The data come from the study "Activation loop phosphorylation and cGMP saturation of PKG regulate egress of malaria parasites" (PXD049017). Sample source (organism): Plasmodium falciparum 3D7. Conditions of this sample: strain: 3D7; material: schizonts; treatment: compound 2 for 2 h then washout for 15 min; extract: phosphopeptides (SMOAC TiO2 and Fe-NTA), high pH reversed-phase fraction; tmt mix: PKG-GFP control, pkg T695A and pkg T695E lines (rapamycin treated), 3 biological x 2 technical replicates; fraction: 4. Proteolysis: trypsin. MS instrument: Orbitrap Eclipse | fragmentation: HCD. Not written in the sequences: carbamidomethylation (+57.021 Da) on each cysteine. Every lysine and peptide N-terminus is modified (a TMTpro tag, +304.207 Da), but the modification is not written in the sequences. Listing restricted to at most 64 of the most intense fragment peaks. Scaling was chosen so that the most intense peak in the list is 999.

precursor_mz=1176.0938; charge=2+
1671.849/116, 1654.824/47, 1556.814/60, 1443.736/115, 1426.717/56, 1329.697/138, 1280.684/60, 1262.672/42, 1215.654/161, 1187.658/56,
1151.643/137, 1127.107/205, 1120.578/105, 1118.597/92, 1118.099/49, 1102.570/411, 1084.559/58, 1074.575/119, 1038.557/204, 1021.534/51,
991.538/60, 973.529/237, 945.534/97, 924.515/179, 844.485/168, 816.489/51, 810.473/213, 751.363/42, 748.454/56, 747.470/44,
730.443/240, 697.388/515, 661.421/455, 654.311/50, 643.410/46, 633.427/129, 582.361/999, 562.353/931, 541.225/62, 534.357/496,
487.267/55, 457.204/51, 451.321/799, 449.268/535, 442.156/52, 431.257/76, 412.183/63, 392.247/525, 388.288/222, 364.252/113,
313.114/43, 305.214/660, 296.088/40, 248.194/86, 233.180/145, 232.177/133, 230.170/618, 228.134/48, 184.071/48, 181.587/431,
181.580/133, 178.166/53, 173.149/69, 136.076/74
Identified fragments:
- y(1), 451.321
- y(2), 582.361
- y(3), 697.388
- y(4), 810.473
- y(5), 924.515
- y(6), 1038.557
- y(7), 1151.643
- y(8), 1280.684
- b(1), 392.247
- b(2), 449.268
- b(3), 562.353
- b(4), 661.421
- y(6)-NH3, 1021.534
- y(8)-H2O, 1262.672
- b(2)-H2O, 431.257
- b(4)-H2O, 643.410
- b(5)-H3PO4, 730.443
- b(6)-H3PO4, 844.485
- b(7)-H3PO4, 973.529
- b(8)-H3PO4, 1102.570
- b(9)-H3PO4, 1215.654
- b(10)-H3PO4, 1329.697
- b(11)-H3PO4, 1443.736
- b(12)-H3PO4, 1556.814
- b(13)-H3PO4, 1671.849
- a(1), 364.252
- a(3), 534.357
- a(4), 633.427
- prec-H3PO4 2+, 1127.107
- int(LN), 228.134
- int(NNLD), 457.204
- whole tag, 305.214
Best hit: SGLVS(ph)NEELNNLDMK
Match confidence: high, 99%
Alternative assignments: none found
Modified residues: phosphorylation on S5
Molecular formula: C84[13C]14H166N21[15N]4O36PS
Calculated monoisotopic mass: 2350.1737 Da
Mass error: -0.3 ppm
Intensity explained: 73%
Bond coverage: 12 of 14
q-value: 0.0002
Residues the ladder does not order: S5-E7